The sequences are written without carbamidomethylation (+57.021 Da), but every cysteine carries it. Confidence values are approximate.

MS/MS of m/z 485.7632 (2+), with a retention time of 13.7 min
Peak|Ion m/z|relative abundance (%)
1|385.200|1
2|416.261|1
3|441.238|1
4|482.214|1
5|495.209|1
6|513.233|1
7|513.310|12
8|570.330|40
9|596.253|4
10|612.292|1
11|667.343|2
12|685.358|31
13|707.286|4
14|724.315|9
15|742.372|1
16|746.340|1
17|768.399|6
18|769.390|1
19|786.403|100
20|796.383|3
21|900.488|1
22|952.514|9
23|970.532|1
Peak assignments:
416.261  y4+
441.238  y9-H2O++
513.310  y5+
570.330  y6+
667.343  y7-H2O+
685.358  y7+
768.399  y8-H2O+
786.403  y8+
Peptide: AITDGPAAVR
Estimated confidence: confident
Other contenders: nothing close
Modified residues: none; Elemental formula: C41H71N13O14; Theoretical neutral mass: 969.5243 Da; Share of listed intensity explained: 83%; Cleavages seen: 5 of 9; Protein: 5-methyltetrahydropteroyltriglutamate--homocysteine S-methyltransferase (PDIGIT_LOCUS11456, A0A9W4XNT2); Observed mass: 969.512 Da; Order not fixed by the main ion series: A1-I2, A7-R10

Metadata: The sample was sourced from Periconia digitata. Enzyme: trypsin. Spectrometer: timsTOF Pro.